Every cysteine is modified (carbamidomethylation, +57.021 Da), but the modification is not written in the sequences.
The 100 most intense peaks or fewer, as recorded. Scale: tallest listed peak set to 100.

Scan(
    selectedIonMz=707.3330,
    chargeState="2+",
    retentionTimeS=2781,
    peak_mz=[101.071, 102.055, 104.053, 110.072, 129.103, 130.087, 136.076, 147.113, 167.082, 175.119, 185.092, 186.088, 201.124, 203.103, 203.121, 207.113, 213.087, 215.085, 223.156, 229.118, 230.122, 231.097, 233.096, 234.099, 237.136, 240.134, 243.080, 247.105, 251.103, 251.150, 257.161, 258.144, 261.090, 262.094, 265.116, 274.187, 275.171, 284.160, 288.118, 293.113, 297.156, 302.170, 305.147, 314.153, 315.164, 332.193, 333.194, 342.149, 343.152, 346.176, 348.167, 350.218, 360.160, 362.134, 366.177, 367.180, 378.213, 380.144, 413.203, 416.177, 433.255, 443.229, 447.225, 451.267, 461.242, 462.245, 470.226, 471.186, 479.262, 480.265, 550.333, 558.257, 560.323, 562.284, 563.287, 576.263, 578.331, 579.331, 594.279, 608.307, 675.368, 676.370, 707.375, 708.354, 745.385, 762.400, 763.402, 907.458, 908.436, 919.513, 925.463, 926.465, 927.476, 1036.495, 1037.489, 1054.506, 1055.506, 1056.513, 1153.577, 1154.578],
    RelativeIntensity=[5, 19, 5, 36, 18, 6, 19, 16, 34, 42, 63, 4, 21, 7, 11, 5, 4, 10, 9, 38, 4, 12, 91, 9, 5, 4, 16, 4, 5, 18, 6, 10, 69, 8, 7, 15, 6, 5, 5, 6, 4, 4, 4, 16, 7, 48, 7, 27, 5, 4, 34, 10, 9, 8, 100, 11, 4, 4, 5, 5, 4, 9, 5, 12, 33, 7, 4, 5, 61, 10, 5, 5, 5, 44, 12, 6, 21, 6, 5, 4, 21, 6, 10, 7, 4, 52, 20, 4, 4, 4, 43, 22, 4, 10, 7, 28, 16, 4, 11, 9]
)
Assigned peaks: 147.113 -> y1, 275.171 -> y2, 332.193 -> y3, 562.284 -> y5, 675.368 -> y6, 762.400 -> y7, 925.463 -> y8, 1054.506 -> y9, 1153.577 -> y10, 261.090 -> b2, 360.160 -> b3, 129.103 -> y1-H2O, 130.087 -> y1-NH3, 257.161 -> y2-H2O, 258.144 -> y2-NH3, 315.164 -> y3-NH3, 443.229 -> y4-H2O, 907.458 -> y8-H2O, 908.436 -> y8-NH3, 1036.495 -> y9-H2O, 243.080 -> b2-H2O, 342.149 -> b3-H2O, 471.186 -> b4-H2O, 102.055 -> a1, 233.096 -> a2, 186.088 -> int. GQ, 201.124 -> int. SL, 203.103 -> int. TE-CO, 213.087 -> int. TE-H2O, 229.118 -> int. VE, 231.097 -> int. TE, 251.103 -> int. YS, 265.116 -> int. EY-CO, 284.160 -> int. SLT-H2O, 288.118 -> int. TEG, 293.113 -> int. EY, 302.170 -> int. SLT, 362.134 -> int. EYS-H2O, 380.144 -> int. EYS, 416.177 -> int. TEGQ, 101.071 -> Q immonium, 104.053 -> M immonium, 136.076 -> Y immonium, 230.122 -> int. VE iso1, 234.099 -> a2 iso1, 262.094 -> b2 iso1, 333.194 -> y3 iso1, 343.152 -> b3-H2O iso1, 563.287 -> y5 iso1, 676.370 -> y6 iso1, 763.402 -> y7 iso1, 926.465 -> y8 iso1, 927.476 -> y8 iso2, 1037.489 -> y9-H2O iso1, 1055.506 -> y9 iso1, 1056.513 -> y9 iso2, 1154.578 -> y10 iso1
Top candidate: EMVEYSLTEGQK
Conf.: 0.99
PTMs: none
Monoisotopic mass: 1412.6493 Da
Matched intensity: 57%
Bonds covered: 9 of 11
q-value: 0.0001
Order taken from the database: E1-M2, T8-E9

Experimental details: For digestion, trypsin was used. Which instrument and fragmentation? Q Exactive and HCD.